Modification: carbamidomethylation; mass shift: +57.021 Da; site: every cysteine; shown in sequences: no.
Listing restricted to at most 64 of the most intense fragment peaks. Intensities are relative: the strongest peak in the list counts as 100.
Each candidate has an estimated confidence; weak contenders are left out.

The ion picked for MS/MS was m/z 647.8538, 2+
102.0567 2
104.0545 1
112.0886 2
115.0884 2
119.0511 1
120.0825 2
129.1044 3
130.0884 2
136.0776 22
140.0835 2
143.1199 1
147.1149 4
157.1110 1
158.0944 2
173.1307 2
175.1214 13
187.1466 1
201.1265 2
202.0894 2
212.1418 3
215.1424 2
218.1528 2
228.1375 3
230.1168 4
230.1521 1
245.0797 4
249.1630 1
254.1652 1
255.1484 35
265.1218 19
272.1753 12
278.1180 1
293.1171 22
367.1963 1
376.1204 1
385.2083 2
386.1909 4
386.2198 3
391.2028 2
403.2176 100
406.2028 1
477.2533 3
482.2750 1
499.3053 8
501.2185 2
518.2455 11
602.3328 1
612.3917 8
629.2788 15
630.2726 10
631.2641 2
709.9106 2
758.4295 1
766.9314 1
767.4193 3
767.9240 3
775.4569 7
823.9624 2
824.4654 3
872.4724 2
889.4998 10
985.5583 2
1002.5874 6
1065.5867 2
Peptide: YEINYIIRPN
How sure: high, 99%
Competing matches: none in contention
Formula: C60H91N15O17; Theoretical neutral mass: 1293.6717 Da; Precursor mass error: +16.4 ppm; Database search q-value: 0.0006; Termini: one end was not made by the enzyme
Matched peaks: b2 (293.1171) | immonium Y (136.0776) | a2 (265.1218) | y7 (889.4998) | y5 (612.3917) | y4 (499.3053) | y6 (775.4569) | y8 (1002.5874) | y2 (230.1168) | y3 (386.2198) | y7-NH3 (872.4724) | internal INY (391.2028) | y8-NH3 (985.5583) | immonium R-NH3 (112.0886) | b8 (1065.5867) | immonium E (102.0567) | b3 (406.2028) | y6-NH3 (758.4295) | y4-NH3 (482.2750)

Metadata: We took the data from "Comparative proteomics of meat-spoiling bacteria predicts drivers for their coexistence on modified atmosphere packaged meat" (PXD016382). The sample: material: bacterial cells; medium: meat simulation medium; time: exponential growth phase. The protease here was trypsin. MS/MS on Q Exactive HF-X, fragmentation by HCD.